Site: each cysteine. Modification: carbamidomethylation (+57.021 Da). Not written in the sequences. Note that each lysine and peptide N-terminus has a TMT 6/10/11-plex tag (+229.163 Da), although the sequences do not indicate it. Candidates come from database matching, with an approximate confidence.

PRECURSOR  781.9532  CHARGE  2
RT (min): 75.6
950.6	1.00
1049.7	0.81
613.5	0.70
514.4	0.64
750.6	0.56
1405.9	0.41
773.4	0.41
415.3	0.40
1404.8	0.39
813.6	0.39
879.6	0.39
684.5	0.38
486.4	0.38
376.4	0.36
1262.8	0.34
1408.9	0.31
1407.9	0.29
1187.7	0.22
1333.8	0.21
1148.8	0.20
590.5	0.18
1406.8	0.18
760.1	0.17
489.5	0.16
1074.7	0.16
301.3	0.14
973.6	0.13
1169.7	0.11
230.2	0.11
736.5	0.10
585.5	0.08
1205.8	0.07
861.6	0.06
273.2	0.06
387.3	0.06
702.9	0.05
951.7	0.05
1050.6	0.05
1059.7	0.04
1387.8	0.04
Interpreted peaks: 376.4 -> y1 +K | 489.5 -> y2 +L | 590.5 -> y3 +T | 750.6 -> y4 +C | 879.6 -> y5 +E | 950.6 -> y6 +A | 1049.7 -> y7 +V | 1148.8 -> y8 +V | 1262.8 -> y9 +N | 301.3 -> b1 +A | 415.3 -> b2 +N | 514.4 -> b3 +V | 613.5 -> b4 +V | 684.5 -> b5 +A | 813.6 -> b6 +E | 973.6 -> b7 +C | 1074.7 -> b8 +T | 1187.7 -> b9 +L | 861.6 -> y5-H2O | 1169.7 -> b9-H2O | 273.2 -> a1 | 387.3 -> a2 | 486.4 -> a3 | 585.5 -> a4 | 773.4 -> prec-H2O++ | 951.7 -> y6 M+1 | 1050.6 -> y7 M+1
Best candidate: ANVVAECTLK
Probability correct: 0.99
Alternatives: n/a
Chemical formula: C62[13C]8H121N15[15N]2O20S
Matched intensity: 78%
Bond coverage: 9 of 9
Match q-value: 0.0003
Protein match: Lymphoid enhancer-binding factor 1 (LEF1, Q9UJU2)
Protein positions: 315-324
Observed mass: 1561.892 Da

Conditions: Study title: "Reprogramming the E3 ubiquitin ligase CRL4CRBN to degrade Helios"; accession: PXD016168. Sample species: Homo sapiens. The sample: run type: fraction series; strain: Jurkat; material: cells; health: T-cell acute lymphoblastic leukemia cell line; time: 4 hours; tmt channels: vehicle (DMSO) x3, ALV1 1 µM, ALV2 1 µM; fraction: 13. Digestion enzyme: trypsin. MS/MS on Orbitrap Fusion Lumos, fragmentation by CID. Fragments were measured at unit resolution, so match them within 0.5 m/z.